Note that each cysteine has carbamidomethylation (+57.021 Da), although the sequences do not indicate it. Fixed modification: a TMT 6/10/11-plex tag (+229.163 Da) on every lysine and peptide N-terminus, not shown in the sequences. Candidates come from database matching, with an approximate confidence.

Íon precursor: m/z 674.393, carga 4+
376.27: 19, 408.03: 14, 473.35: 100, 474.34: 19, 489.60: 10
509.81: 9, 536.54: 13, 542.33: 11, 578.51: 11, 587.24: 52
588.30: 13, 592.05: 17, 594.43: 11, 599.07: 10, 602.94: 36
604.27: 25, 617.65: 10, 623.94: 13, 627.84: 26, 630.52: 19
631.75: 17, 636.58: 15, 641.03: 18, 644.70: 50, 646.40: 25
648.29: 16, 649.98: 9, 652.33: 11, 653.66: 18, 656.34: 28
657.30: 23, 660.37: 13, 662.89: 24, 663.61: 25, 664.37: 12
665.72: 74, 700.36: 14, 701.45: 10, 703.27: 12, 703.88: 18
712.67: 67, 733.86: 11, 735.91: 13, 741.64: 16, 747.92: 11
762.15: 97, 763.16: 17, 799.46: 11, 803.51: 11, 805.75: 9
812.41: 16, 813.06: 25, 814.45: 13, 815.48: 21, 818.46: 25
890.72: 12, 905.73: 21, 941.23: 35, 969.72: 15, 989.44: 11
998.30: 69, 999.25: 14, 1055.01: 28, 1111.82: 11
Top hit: VFHLLGVDTLVVTN[Deamidated]AAGGLNPK (very likely)
Mods: deamidation on N14
Intensity explained: 41%
Bond coverage: 11 of 21
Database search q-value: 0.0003
Source protein: Purine nucleoside phosphorylase (Pnp, P85973)
Order not shown by the fragments: V1-L10, N14-A15
Fragment assignments: 376.27 -> y1 | 473.35 -> y2 | 474.34 -> y2 13C | 587.24 -> y3 | 588.30 -> y3 13C | 636.58 -> y11^2 | 662.89 -> b10^2 | 700.36 -> y4 | 712.67 -> b11^2 | 762.15 -> b12^2 | 812.41 -> b13^2 | 814.45 -> y6 | 905.73 -> b15^2 | 941.23 -> b16^2 | 969.72 -> b17^2 | 998.30 -> b18^2 | 1111.82 -> b20^2

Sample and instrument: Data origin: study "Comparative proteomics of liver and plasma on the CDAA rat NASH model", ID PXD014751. Sampled organism(s): Rattus norvegicus. Conditions of this sample: strain: Han Wistar (RjHan:WI); time: 12 weeks on diet; diet: CDAA and CSAA animals mixed in one TMT plex. Protease: trypsin. Mass spectrometer Orbitrap Fusion Lumos, fragmentation CID. The fragment scans are low resolution (about ±0.5 m/z).